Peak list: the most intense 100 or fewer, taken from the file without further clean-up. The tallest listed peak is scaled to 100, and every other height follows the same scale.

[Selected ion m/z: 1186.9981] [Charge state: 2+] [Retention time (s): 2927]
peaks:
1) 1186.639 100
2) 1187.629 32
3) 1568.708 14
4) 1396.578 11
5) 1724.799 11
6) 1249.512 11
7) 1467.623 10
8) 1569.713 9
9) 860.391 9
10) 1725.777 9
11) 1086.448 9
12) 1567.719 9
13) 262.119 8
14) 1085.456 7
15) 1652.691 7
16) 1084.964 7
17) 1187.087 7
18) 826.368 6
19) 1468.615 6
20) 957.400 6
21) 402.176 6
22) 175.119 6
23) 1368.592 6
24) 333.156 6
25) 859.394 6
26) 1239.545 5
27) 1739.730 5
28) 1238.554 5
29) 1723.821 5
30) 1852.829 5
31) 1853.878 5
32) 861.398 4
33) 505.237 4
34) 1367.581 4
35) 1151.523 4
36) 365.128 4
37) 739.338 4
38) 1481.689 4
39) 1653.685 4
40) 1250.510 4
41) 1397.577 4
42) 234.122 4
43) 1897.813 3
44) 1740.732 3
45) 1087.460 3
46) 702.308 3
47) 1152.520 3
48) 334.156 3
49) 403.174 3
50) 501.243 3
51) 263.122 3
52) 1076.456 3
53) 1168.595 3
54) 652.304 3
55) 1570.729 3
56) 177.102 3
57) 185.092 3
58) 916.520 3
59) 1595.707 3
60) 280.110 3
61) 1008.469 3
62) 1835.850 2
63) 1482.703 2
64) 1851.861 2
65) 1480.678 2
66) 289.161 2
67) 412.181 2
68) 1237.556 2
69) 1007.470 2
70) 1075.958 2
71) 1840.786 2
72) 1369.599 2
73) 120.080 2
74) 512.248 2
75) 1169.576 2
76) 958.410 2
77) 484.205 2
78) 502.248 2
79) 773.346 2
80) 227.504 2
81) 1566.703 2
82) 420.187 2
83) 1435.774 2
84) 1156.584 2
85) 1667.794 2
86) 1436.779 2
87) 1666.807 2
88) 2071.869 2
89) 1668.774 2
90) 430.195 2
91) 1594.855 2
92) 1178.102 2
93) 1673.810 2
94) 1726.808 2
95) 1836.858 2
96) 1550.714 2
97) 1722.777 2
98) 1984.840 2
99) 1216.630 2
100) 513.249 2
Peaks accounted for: 175.119 (y1 +R); 289.161 (y2 +N); 505.237 (y4 +SE); 652.304 (y5 +F); 739.338 (y6 +S); 826.368 (y7 +S); 957.400 (y8 +M); 1086.448 (y9 +E); 1249.512 (y10 +Y); 1396.578 (y11 +F); 1467.623 (y12 +A); 1652.691 (y14 +GQ); 1739.730 (y15 +S); 1840.786 (y16 +T); 1897.813 (y17 +G); 1984.840 (y18 +S); 2071.869 (y19 +S); 1084.964 (y20²⁺ +P); 1075.958 (y20-H2O²⁺); 177.102 (a2); 430.195 (int. PSSGT); 120.080 (immonium F); 958.410 (y8 isotope); 1076.456 (y20-H2O²⁺ isotope); 1087.460 (y9 isotope); 1250.510 (y10 isotope); 1397.577 (y11 isotope); 1468.615 (y12 isotope); 1653.685 (y14 isotope); 1740.732 (y15 isotope)
Suggested sequence: GFPSSGTSGQAFYEMSSFSENR
Confidence: 0.90
Modifications: none
Chemical formula: C102H145N27O37S
Calculated monoisotopic mass: 2372.0015 Da
Intensity explained: 26%
Bond coverage: 18 of 21
Taxon: Bos taurus
Precursor neutral mass: 2371.982 Da
Order not fixed by the main ion series: G1-F2, G9-Q10, S19-E20

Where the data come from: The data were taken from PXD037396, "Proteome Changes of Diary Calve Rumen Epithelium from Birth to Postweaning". The biological source of the sample is Bos taurus. Experimental condition: strain: Holstein; material: rumen epithelium. The proteins underwent trypsin digestion. Fragment spectra were generated by HCD and measured on Q Exactive HF.